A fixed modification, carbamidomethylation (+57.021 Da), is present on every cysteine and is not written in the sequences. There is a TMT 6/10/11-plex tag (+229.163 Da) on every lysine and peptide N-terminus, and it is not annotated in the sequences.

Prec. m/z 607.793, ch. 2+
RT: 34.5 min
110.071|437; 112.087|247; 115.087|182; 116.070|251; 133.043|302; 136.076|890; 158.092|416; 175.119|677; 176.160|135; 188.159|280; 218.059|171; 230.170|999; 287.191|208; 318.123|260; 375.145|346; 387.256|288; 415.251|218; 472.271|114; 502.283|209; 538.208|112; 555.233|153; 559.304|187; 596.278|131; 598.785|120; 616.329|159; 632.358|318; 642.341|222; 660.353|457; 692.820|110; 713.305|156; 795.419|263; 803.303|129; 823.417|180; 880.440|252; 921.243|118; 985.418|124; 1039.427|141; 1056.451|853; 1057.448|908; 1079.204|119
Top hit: GQSGTYGCR (firm)
Modifications: only the fixed ones
Bond coverage: 8 of 8
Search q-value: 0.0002
Source protein: Basal cell adhesion molecule (BCAM, P50895)
Species: Homo sapiens
Residues whose order the peaks leave open: none
Ion assignments:
cleaved tag: 230.170
immonium Y: 136.076
y1: 175.119
b5: 660.353
y1-NH3: 158.092
y3-NH3: 375.145
a5: 632.358
immonium C(cam): 133.043
a2: 387.256
a6: 795.419
y2-NH3: 318.123
b7: 880.440
immonium R-NH3: 112.087
b5-H2O: 642.341
b2: 415.251
b3: 502.283
b1: 287.191
b4: 559.304
b6: 823.417
int(GC): 218.059
y6: 713.305
y4: 555.233
parent-H2O^2+: 598.785
y4-NH3: 538.208

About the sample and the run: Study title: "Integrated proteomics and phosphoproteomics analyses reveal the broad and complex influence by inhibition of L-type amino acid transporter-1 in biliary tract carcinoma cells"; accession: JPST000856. In terms of species, the sample is from Homo sapiens. Recorded for this sample: strain: KKU-100; material: biliary tract cancer cells; extract: whole proteome. Protease used: trypsin. Instrument of acquisition: Q Exactive.